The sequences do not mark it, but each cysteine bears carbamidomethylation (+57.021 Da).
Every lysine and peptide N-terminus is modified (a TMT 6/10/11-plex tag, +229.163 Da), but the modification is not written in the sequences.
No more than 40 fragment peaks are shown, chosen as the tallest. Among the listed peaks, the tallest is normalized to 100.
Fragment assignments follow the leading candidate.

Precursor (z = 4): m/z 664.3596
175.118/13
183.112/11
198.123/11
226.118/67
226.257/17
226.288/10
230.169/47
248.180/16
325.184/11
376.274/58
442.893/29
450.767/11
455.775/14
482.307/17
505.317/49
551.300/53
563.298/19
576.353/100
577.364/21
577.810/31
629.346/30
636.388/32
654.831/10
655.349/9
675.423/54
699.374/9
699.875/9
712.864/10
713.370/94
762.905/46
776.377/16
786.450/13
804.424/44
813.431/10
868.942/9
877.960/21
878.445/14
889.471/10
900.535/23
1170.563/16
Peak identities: y3+ = 576.35, b9++ = 713.37, PQ internal = 226.12, y1+ = 376.27, y4+ = 675.42, y2+ = 505.32, intact tag = 230.17, b10++ = 762.91, b11-H2O++ = 804.42, b6++ = 577.81, b8+++ = 442.89, y6+ = 900.54, b12++ = 877.96, b4++ = 455.78, y5-NH3+ = 786.45, PQV internal = 325.18, y6++ = 450.77, PQ-CO internal = 198.12, b8-H2O++ = 654.83, b11++ = 813.43, b12-H2O++ = 868.94
Candidates, best first:
- KGHEEN[Deamidated]GDVVTEPQVAEK, 0.95
Mods: deamidation on N6; Elemental formula: C106[13C]12H191N26[15N]3O39; Theoretical neutral mass: 2653.4168 Da; Bond coverage: 11 of 17; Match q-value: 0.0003; Protein: ATP-binding cassette sub-family F member 2 (ABCF2, Q9UG63); Measured neutral mass: 2653.409 Da; Order not shown by the fragments: K1-E4, E5-N6, G7-D8, P13-Q14

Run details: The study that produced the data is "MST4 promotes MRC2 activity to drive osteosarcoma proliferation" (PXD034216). organism=Homo sapiens. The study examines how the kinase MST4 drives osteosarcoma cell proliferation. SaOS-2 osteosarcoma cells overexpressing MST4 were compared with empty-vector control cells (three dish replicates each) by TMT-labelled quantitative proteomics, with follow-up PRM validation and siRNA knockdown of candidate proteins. Protease: trypsin. The fragmentation method was HCD, and the measurements were made on Orbitrap Fusion.